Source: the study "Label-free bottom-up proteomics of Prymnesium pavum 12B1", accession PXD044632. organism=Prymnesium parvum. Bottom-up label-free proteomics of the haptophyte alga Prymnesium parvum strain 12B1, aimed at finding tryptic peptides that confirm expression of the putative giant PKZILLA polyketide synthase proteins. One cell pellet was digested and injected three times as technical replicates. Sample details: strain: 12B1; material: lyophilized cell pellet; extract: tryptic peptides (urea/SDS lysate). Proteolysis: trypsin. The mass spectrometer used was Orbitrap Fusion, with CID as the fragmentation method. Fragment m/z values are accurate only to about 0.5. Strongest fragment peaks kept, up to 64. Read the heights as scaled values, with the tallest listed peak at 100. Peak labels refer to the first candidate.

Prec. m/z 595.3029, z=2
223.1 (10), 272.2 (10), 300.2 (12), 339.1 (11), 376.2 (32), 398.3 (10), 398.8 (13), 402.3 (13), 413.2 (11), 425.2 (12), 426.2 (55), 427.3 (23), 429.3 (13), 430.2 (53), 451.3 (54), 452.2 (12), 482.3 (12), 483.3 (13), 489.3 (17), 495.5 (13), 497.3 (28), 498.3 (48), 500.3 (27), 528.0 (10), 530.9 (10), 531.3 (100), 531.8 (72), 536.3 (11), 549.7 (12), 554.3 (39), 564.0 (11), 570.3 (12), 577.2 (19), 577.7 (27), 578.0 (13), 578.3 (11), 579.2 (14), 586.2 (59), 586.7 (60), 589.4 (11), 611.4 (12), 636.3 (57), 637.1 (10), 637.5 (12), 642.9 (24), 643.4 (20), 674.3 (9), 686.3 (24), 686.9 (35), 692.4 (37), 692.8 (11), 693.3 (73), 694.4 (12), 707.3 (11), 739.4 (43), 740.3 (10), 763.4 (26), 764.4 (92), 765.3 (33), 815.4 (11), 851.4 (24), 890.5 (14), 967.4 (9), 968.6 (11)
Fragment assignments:
ion	m/z
y2	223.1
b4	339.1
a5	398.3
b5	426.2
y4	451.3
y4 isotope	452.2
b6	483.3
y11 2+	531.3
b7-H2O	536.3
b7	554.3
y5	579.2
precursor-H2O 2+	586.2
b8	611.4
y6	636.3
y6 isotope	637.1
y7	707.3
b9	739.4
b9 isotope	740.3
y8	764.4
y8 isotope	765.3
y9	851.4
b11	967.4
Rank 1: GAPLSGAGKPMGF (prob. 0.99)
Modified residues: none | Chemical formula: C53H84N14O15S | Calculated monoisotopic mass: 1188.5961 Da | Explained intensity: 43% | Bond coverage: 8 of 12 | Source protein: 6,7-dimethyl-8-ribityllumazine synthase (AB1Y20_005111, A0AB34J4E5) | Protein positions: 206-218 | Protein's organism: Prymnesium parvum